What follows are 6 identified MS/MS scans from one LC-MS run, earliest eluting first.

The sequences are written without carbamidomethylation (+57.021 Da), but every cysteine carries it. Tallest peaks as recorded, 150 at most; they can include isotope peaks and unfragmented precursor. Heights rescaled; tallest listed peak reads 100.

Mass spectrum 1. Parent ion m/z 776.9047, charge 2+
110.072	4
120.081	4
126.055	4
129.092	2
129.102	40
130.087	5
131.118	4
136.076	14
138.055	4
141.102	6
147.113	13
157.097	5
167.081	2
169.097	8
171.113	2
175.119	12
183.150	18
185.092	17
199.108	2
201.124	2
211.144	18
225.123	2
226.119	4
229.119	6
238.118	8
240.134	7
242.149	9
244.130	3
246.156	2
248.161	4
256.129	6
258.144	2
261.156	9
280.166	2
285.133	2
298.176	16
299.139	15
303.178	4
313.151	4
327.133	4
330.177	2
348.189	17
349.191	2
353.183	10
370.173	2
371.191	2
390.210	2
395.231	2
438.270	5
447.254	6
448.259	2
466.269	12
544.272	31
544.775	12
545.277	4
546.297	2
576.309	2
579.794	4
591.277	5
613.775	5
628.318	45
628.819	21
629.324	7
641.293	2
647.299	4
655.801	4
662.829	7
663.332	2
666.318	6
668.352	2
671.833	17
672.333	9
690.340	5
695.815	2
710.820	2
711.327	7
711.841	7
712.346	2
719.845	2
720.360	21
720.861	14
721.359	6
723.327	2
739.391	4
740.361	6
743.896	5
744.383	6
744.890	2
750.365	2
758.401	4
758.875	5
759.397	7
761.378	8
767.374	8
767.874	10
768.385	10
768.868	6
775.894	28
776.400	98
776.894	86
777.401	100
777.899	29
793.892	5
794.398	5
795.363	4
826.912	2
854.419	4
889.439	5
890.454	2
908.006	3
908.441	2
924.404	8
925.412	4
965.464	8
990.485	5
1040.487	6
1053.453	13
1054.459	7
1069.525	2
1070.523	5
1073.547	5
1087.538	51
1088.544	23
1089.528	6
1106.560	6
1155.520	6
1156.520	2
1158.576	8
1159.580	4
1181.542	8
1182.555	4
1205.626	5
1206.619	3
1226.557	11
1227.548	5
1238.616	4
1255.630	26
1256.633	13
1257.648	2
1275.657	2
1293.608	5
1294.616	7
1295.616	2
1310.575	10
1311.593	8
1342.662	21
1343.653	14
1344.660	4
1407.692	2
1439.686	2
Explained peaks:
147.113: y1 +K
261.156: y2 +N
348.189: y3 +S
447.254: y4 +V
690.340: y6 +NE
761.378: y7 +A
889.439: y8 +Q
990.485: y9 +T
1087.538: y10 +P
544.272: y10(2+)
1158.576: y11 +A
579.794: y11(2+)
1255.630: y12 +P
628.318: y12(2+)
1342.662: y13 +S
671.833: y13(2+)
720.360: y14(2+) +P
211.144: b2 +LP
298.176: b3 +S
395.231: b4 +P
466.269: b5 +A
1106.560: b11
1205.626: b12 +V
129.102: y1-H2O
130.087: y1-NH3
244.130: y2-NH3
330.177: y3-H2O
1069.525: y10-H2O
1070.523: y10-NH3
662.829: y13-H2O(2+)
711.841: y14-NH3(2+)
280.166: b3-H2O
1089.528: b11-NH3
183.150: a2
438.270: a5
141.102: internal-PA-CO
157.097: internal-PS-CO
167.081: internal-PS-H2O
169.097: internal-PA
171.113: internal-PT-CO
185.092: internal-PS
199.108: internal-PT
201.124: internal-EV-CO
229.119: internal-EV
238.118: internal-SPA-H2O
256.129: internal-SPA
353.183: internal-PSPA
641.293: internal-PTQANE
349.191: y3 iso1
448.259: y4 iso1
544.775: y10(2+) iso1
545.277: y10(2+) iso2
628.819: y12(2+) iso1
629.324: y12(2+) iso2
663.332: y13-H2O(2+) iso1
672.333: y13(2+) iso1
712.346: y14-NH3(2+) iso1
720.861: y14(2+) iso1
721.359: y14(2+) iso2
1088.544: y10 iso1
1159.580: y11 iso1
1206.619: b12 iso1
1256.633: y12 iso1
Leading candidate: LPSPAPTQANEVSNK
Estimated confidence: confident

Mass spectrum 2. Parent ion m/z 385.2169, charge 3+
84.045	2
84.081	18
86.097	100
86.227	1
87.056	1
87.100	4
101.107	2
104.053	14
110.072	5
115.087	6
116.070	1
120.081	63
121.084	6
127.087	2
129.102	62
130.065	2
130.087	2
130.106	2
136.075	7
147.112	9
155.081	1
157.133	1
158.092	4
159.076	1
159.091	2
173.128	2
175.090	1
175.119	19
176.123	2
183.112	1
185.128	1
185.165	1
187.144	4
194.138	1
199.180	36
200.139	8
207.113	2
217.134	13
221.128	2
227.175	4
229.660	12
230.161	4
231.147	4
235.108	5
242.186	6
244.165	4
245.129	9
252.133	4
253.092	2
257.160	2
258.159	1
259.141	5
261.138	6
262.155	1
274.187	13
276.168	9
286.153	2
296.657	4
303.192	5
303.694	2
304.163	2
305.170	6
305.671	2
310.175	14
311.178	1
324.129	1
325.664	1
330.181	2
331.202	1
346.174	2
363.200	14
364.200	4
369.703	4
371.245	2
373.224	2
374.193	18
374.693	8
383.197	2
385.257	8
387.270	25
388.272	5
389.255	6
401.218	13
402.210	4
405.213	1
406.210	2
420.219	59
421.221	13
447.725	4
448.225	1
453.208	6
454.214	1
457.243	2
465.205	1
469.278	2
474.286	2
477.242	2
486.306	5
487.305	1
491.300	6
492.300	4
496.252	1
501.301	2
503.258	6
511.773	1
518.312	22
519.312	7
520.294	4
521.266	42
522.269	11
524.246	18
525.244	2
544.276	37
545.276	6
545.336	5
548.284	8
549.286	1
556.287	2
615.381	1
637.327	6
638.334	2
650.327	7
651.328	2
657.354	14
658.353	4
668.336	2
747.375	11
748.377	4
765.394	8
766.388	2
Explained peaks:
175.119: y1 +R
276.168: y2 +T
363.200: y3 +S
420.219: y4 +G
521.266: y5 +T
261.138: y5(2+)
668.336: y6 +F
765.394: y7 +P
383.197: y7(2+)
242.186: b2 +LK
389.255: b3 +F
486.306: b4 +P
158.092: y1-NH3
258.159: y2-H2O
259.141: y2-NH3
346.174: y3-NH3
402.210: y4-H2O
503.258: y5-H2O
252.133: y5-H2O(2+)
650.327: y6-H2O
325.664: y6-H2O(2+)
747.375: y7-H2O
374.193: y7-H2O(2+)
447.725: y8-H2O(2+)
511.773: y9-H2O(2+)
371.245: b3-H2O
469.278: b4-NH3
159.076: internal-TG
217.134: internal-FP-CO
245.129: internal-FP
373.224: internal-KFP
520.294: internal-KFPF
84.081: immonium K-NH3
86.097: immonium L/I
101.107: immonium K
120.081: immonium F
87.100: immonium L/I iso1
121.084: immonium F iso1
176.123: y1 iso1
364.200: y3 iso1
374.693: y7-H2O(2+) iso1
421.221: y4 iso1
448.225: y8-H2O(2+) iso1
487.305: b4 iso1
522.269: y5 iso1
651.328: y6-H2O iso1
748.377: y7-H2O iso1
Leading candidate: LKFPFTGSTR
Estimated confidence: confident
Further peaks fit a co-eluting peptide: SLHDAIMIVR/3 at m/z 385.55, with y2 274.187, y3 387.270, b4 453.208, y4 518.312, b5 524.246, b6 637.327

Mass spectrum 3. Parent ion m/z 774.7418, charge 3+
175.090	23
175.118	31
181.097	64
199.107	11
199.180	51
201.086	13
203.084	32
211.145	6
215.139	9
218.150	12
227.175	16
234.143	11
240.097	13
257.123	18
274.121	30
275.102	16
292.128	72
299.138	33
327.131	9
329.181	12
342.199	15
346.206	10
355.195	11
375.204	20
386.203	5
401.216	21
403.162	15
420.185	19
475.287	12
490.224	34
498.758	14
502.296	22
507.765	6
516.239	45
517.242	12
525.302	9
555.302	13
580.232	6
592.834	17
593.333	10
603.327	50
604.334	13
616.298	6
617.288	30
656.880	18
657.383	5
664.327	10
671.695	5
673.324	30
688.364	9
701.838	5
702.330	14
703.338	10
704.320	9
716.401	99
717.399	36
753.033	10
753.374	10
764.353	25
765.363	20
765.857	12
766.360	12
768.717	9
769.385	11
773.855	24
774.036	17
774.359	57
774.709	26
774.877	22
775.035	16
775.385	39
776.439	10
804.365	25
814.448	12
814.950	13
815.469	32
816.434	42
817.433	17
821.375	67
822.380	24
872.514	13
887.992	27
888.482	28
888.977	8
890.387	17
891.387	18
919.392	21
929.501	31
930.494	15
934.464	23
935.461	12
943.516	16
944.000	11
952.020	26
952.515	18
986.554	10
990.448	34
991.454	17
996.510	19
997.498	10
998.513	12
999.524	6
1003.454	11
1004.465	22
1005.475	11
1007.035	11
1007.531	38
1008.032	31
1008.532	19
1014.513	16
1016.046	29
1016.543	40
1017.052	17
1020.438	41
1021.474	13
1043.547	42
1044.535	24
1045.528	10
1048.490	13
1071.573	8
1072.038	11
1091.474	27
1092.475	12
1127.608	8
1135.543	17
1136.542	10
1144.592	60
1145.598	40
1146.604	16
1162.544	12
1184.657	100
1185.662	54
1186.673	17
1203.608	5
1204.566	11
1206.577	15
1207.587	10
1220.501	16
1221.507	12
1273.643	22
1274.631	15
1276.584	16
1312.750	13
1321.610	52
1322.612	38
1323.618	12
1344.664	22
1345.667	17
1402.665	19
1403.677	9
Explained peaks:
218.150: y2 +AK
346.206: y3 +Q
502.296: y5 +GV
872.514: y9
986.554: y10 +N
1184.657: y12 +PT
592.834: y12(2+)
1312.750: y13 +K
656.880: y13(2+)
814.448: y16(2+) +DSL
887.992: y17(2+) +F
952.020: y18(2+) +Q
1016.046: y19(2+) +Q
292.128: b2 +YQ
420.185: b3 +Q
329.181: y3-NH3
943.516: y18-NH3(2+)
1007.035: y19-H2O(2+)
1007.531: y19-NH3(2+)
1071.573: y20-NH3(2+)
274.121: b2-H2O
275.102: b2-NH3
403.162: b3-NH3
1044.535: b19-NH3(2+)
593.333: y12(2+) iso1
657.383: y13(2+) iso1
814.950: y16(2+) iso1
952.515: y18(2+) iso1
1008.032: y19-NH3(2+) iso1
1008.532: y19-NH3(2+) iso2
1016.543: y19(2+) iso1
1017.052: y19(2+) iso2
1185.662: y12 iso1
1186.673: y12 iso2
Leading candidate: YQQQFDSLKPTNGVITGVQAK
Estimated confidence: confident
Further peaks fit a co-eluting peptide: TGLNNNLGFTPEDR/2 at m/z 774.37, with y1 175.118, b4 386.203, y4 516.239, y5 617.288, y6 764.353, y7 821.375, y8 934.464, y10 1162.544, y11 1276.584

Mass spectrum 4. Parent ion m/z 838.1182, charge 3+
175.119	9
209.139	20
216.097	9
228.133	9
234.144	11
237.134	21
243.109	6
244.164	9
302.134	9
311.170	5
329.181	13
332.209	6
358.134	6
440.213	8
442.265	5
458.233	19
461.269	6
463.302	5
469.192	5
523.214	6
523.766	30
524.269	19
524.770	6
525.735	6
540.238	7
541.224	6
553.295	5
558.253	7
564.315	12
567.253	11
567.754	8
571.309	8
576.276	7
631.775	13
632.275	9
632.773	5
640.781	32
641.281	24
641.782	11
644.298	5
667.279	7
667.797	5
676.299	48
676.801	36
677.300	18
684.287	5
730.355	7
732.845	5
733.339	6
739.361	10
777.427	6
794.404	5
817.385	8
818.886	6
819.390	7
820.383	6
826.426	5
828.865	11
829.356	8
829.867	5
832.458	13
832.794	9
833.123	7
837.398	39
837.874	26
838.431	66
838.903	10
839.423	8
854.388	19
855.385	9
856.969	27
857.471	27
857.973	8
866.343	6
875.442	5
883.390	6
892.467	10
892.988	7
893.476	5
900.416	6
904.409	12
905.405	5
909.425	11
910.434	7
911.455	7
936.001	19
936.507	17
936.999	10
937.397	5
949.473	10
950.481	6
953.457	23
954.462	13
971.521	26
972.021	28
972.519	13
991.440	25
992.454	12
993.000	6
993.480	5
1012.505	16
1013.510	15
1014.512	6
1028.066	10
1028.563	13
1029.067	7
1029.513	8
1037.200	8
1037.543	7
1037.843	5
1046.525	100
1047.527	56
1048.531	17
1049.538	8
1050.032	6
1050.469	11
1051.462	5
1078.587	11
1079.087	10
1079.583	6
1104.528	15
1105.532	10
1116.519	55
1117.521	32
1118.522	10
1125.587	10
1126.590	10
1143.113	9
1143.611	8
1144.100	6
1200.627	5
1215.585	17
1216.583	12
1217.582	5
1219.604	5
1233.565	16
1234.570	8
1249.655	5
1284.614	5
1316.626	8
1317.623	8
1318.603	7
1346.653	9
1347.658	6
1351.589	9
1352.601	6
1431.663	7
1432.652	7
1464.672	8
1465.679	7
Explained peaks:
244.164: y2 +PK
1249.655: y11
856.969: y15(2+)
936.001: y17(2+) +SA
971.521: y18(2+) +A
1028.066: y19(2+) +L
1078.587: y20(2+) +T
1143.113: y21(2+) +E
228.133: b2 +IN
458.233: b4 +ET
571.309: b5 +L
440.213: b4-H2O
553.295: b5-H2O
1126.590: b21-NH3(2+)
329.181: a3
857.471: y15(2+) iso1
857.973: y15(2+) iso2
936.507: y17(2+) iso1
972.021: y18(2+) iso1
972.519: y18(2+) iso2
1028.563: y19(2+) iso1
1029.067: y19(2+) iso2
1079.087: y20(2+) iso1
1079.583: y20(2+) iso2
1143.611: y21(2+) iso1
Leading candidate: INETLASAPPRLPPPVEETQQPK
Estimated confidence: fairly confident

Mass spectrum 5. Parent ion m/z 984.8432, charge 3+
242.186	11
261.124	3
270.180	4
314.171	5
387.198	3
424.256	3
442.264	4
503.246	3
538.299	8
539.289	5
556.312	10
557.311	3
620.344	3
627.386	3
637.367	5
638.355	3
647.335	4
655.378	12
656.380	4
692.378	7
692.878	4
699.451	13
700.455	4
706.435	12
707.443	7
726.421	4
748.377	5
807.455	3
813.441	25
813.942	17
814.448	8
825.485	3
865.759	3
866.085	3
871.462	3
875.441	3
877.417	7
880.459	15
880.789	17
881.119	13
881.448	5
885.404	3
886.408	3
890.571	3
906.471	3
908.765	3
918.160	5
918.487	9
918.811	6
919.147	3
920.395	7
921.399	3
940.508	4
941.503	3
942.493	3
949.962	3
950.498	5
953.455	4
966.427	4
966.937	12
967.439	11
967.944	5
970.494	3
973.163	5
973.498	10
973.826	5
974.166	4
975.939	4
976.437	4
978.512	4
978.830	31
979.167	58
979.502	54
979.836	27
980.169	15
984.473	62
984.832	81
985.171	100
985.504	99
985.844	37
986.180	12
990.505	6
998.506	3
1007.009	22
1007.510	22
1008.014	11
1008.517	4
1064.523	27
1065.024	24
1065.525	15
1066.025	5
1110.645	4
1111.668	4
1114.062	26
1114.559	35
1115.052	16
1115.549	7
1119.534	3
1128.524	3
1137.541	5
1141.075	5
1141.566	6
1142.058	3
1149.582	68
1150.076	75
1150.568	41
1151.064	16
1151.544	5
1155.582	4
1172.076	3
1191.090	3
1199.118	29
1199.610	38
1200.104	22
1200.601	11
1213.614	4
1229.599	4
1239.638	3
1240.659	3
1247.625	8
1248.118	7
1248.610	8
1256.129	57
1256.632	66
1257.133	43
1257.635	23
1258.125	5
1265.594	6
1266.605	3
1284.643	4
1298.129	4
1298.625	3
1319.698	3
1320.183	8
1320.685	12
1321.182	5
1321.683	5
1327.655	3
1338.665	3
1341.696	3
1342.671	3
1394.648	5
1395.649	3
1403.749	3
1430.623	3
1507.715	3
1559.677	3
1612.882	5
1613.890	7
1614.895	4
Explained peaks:
699.451: y6
692.378: y11(2+)
813.441: y13(2+) +LE
906.471: y15(2+) +AD
1007.009: y17(2+) +NS
1064.523: y18(2+) +D
1114.062: y19(2+) +V
1149.582: y20(2+) +A
1199.118: y21(2+) +V
1256.129: y22(2+) +N
1320.183: y23(2+) +K
880.459: y23(3+)
314.171: b3 +EAL
442.264: b4 +K
556.312: b5 +N
655.378: b6 +V
726.421: b7 +A
825.485: b8 +V
940.508: b9 +D
1327.655: b13
748.377: y12-NH3(2+)
998.506: y17-NH3(2+)
1141.075: y20-NH3(2+)
1247.625: y22-NH3(2+)
1403.749: y25-NH3(2+)
424.256: b4-H2O
538.299: b5-H2O
539.289: b5-NH3
637.367: b6-H2O
638.355: b6-NH3
627.386: a6
978.830: precursor-H2O(3+)
242.186: internal-LK
270.180: internal-VAV
557.311: b5 iso1
656.380: b6 iso1
692.878: y11(2+) iso1
700.455: y6 iso1
813.942: y13(2+) iso1
814.448: y13(2+) iso2
880.789: y23(3+) iso1
881.119: y23(3+) iso2
881.448: y23(3+) iso3
979.167: precursor-H2O(3+) iso1
979.502: precursor-H2O(3+) iso2
979.836: precursor-H2O(3+) iso3
1007.510: y17(2+) iso1
1008.014: y17(2+) iso2
1008.517: y17(2+) iso3
1065.024: y18(2+) iso1
1065.525: y18(2+) iso2
1066.025: y18(2+) iso3
1114.559: y19(2+) iso1
1115.052: y19(2+) iso2
1115.549: y19(2+) iso3
1150.076: y20(2+) iso1
1150.568: y20(2+) iso2
1151.064: y20(2+) iso3
1199.610: y21(2+) iso1
1200.104: y21(2+) iso2
1200.601: y21(2+) iso3
1248.118: y22-NH3(2+) iso1
1248.610: y22-NH3(2+) iso2
1256.632: y22(2+) iso1
1257.133: y22(2+) iso2
1257.635: y22(2+) iso3
1320.685: y23(2+) iso1
1321.182: y23(2+) iso2
1321.683: y23(2+) iso3
Leading candidate: EALKNVAVDNSADLEHFREDLLNIAR
Estimated confidence: fairly confident
Further peaks fit a co-eluting peptide: SVEM(ox)LEQM(ox)IETGMNVAR/2 at m/z 985.45, with y8 877.417, y9 990.505, y10 1137.541, y11 1265.594, y12 1394.648, y13 1507.715

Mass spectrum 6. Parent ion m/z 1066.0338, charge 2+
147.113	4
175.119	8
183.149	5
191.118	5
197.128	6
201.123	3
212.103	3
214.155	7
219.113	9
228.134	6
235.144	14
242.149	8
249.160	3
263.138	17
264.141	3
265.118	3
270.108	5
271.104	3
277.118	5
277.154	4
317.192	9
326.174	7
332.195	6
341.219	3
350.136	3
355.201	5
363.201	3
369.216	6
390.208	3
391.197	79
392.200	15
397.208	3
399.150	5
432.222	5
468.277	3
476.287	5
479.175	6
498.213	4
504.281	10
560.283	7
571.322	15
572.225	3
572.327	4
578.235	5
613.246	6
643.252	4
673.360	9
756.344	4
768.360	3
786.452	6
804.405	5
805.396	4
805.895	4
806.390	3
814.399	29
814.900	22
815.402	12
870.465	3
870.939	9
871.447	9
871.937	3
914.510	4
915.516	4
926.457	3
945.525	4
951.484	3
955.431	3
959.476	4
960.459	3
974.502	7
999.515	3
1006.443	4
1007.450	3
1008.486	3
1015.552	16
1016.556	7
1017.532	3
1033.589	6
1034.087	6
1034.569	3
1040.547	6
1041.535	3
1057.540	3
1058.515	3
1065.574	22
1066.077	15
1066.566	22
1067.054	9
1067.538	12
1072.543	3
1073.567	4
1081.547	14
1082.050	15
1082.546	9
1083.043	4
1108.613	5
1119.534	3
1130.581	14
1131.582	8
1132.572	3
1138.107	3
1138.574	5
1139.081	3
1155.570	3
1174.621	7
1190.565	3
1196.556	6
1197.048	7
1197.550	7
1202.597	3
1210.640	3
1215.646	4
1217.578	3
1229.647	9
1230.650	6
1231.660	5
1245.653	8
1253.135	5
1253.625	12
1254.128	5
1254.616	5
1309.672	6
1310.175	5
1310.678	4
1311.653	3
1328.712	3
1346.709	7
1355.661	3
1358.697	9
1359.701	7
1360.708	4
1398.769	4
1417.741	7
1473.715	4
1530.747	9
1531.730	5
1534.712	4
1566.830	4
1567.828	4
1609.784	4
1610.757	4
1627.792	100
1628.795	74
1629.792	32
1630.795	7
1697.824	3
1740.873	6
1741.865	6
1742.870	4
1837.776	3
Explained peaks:
175.119: y1 +R
317.192: y3 +AA
432.222: y4 +D
560.283: y5 +Q
673.360: y6 +L
786.452: y7 +L
914.510: y8 +Q
1015.552: y9 +T
1130.581: y10 +D
1229.647: y11 +V
1358.697: y12 +E
1473.715: y13 +D
1530.747: y14 +G
1627.792: y15 +P
814.399: y15(2+)
1740.873: y16 +L
870.939: y16(2+)
263.138: b2 +YV
391.197: b3 +Q
504.281: b4 +L
1217.578: b11
1609.784: y15-H2O
1610.757: y15-NH3
805.396: y15-H2O(2+)
235.144: a2
363.201: a3
476.287: a4
214.155: internal-QL-CO
228.134: internal-VQ
242.149: internal-QL
270.108: internal-PGD
341.219: internal-VQL
399.150: internal-PGDE
613.246: internal-PGDEVD
264.141: b2 iso1
392.200: b3 iso1
805.895: y15-H2O(2+) iso1
806.390: y15-H2O(2+) iso2
814.900: y15(2+) iso1
815.402: y15(2+) iso2
871.447: y16(2+) iso1
915.516: y8 iso1
1016.556: y9 iso1
1131.582: y10 iso1
1230.650: y11 iso1
1231.660: y11 iso2
1359.701: y12 iso1
1360.708: y12 iso2
1628.795: y15 iso1
1629.792: y15 iso2
1630.795: y15 iso3
1741.865: y16 iso1
1742.870: y16 iso2
Leading candidate: YVQLPGDEVDTQLLQDAAR
Estimated confidence: confident

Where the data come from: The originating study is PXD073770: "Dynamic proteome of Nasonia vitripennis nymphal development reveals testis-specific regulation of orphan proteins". Organism(s): Nasonia vitripennis. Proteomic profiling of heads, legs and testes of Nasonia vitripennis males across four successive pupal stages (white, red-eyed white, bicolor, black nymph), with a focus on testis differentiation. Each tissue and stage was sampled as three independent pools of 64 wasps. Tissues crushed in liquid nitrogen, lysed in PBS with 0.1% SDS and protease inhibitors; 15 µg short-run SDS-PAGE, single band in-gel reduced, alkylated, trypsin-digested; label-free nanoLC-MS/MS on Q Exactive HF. Protease for the digest: trypsin. Instrument = Q Exactive HF.